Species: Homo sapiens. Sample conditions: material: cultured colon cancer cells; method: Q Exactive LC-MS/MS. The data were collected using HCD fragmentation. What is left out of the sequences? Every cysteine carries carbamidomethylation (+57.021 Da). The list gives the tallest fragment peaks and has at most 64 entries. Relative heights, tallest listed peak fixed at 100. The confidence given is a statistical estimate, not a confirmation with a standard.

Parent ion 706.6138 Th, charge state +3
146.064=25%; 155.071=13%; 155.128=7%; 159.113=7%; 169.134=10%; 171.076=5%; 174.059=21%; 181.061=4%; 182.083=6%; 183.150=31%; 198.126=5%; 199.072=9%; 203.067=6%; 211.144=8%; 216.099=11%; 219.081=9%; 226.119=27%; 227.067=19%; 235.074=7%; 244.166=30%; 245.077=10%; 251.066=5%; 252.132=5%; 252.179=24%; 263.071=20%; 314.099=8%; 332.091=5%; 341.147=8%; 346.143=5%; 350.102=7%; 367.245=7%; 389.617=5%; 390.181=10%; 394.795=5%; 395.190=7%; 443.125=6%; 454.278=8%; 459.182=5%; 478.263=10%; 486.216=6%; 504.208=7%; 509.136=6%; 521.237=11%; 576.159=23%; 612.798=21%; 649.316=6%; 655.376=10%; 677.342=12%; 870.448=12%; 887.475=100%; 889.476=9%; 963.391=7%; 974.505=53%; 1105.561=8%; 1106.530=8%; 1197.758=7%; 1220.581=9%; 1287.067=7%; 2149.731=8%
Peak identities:
y7+ 887.475
y8+ 974.505
a1+ 146.064
b1+ 174.059
y5+ 677.342
y7-NH3+ 870.448
y4+ 521.237
y10+ 1220.581
int. SPLR 454.278
y9+ 1105.561
int. DSM[+15.9949] 350.102
y4-NH3+ 504.208
int. PLR 367.245
int. M[+15.9949]DMD 509.136
y1+ 182.083
int. DSM[+15.9949]-H2O 332.091
Top hit: [+42.0106]-MEDSM[+15.9949]DMDMSPLRPQNY
Probability correct: 0.50
Also possible: [+42.0106]-MEDSMDM[+15.9949]DMSPLRPQNY (0.45)
The site of the modification is ambiguous.